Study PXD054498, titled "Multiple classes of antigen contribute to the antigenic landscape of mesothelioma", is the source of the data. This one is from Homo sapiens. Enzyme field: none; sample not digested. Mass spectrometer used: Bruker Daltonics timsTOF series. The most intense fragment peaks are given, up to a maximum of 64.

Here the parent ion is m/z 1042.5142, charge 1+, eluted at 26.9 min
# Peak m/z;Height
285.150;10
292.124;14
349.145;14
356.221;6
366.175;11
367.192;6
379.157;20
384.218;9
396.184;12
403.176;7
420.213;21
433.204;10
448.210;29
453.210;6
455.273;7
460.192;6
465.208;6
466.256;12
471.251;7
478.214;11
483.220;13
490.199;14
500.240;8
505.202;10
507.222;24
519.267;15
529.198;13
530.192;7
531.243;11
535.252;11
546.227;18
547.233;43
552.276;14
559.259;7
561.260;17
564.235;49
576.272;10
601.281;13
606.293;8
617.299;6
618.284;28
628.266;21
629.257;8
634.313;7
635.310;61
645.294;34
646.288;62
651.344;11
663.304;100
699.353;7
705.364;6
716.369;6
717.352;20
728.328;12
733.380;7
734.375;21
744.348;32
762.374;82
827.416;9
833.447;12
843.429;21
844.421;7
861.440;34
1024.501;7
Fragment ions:
ion	m/z
y(7)	827.416
b(3) +SQY	379.157
b(4) +Q	507.222
b(5) +G	564.235
b(6) +V	663.304
b(7) +V	762.374
b(8) +V	861.440
b(5)-H2O	546.227
b(6)-H2O	645.294
b(6)-NH3	646.288
b(8)-H2O	843.429
b(8)-NH3	844.421
a(6)	635.310
a(7)	734.375
a(8)	833.447
prec-H2O	1024.501
QGV internal	285.150
QY internal	292.124
YQG internal	349.145
QGVV internal	384.218
YQGV internal	448.210
Peptide: SQYQGVVVY
P(correct): 99%
Formula: C48H71N11O15
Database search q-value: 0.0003
Protein match: 60S ribosome subunit biogenesis protein NIP7 homolog (NIP7, Q9Y221)
Residues: 126-134
Taxon: Homo sapiens